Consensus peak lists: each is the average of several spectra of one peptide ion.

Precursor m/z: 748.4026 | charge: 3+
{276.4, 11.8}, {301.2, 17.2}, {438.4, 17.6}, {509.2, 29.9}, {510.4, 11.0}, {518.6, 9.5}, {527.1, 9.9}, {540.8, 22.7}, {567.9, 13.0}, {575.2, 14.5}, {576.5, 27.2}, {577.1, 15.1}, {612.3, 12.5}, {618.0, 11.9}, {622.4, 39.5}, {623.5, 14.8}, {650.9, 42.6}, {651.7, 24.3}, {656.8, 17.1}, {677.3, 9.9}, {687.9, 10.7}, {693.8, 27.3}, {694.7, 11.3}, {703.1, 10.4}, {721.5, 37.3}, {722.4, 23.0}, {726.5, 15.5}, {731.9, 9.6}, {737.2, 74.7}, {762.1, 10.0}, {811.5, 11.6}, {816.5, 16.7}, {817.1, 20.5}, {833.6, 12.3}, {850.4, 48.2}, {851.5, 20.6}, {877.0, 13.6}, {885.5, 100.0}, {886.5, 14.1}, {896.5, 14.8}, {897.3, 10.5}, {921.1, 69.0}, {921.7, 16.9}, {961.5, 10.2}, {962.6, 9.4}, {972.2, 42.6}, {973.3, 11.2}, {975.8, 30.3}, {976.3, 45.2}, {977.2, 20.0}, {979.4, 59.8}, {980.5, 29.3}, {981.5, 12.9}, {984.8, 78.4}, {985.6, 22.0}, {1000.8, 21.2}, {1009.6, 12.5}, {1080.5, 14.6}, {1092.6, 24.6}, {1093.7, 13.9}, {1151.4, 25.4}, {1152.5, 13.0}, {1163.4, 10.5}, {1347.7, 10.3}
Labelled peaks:
301.2	y3
438.4	y4
509.2	y5
510.4	y5 iso1
540.8	b10^2+
576.5	b11^2+
612.3	b5
618.0	y12^2+
622.4	y6
623.5	y6 iso1
656.8	y19^3+
721.5	y7
762.1	b14^2+
811.5	b15^2+
816.5	y16^2+
850.4	y8
851.5	y8 iso1
896.5	b8
961.5	y9-H2O
972.2	b18^2+
979.4	y9
980.5	y9 iso1
984.8	y19^2+
1000.8	b19^2+
1009.6	b9
1080.5	b10
1092.6	y10
1093.7	y10 iso1
1151.4	b11
1152.5	b11 iso1
1163.4	y11
1347.7	y13
Putative peptide: FQQAHNGILAAIEEVIAHGPK [0.99]
Calculated monoisotopic mass: 2242.1859 Da | Share of listed intensity explained: 50% | Organism: Escherichia coli | Residues the ladder does not order: F1-Q2, Q3-H5, N6-I8, P20-K21

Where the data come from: Derived from Escherichia coli. Fragmentation was done with CID. Expect fragment mass errors of up to 0.5 m/z.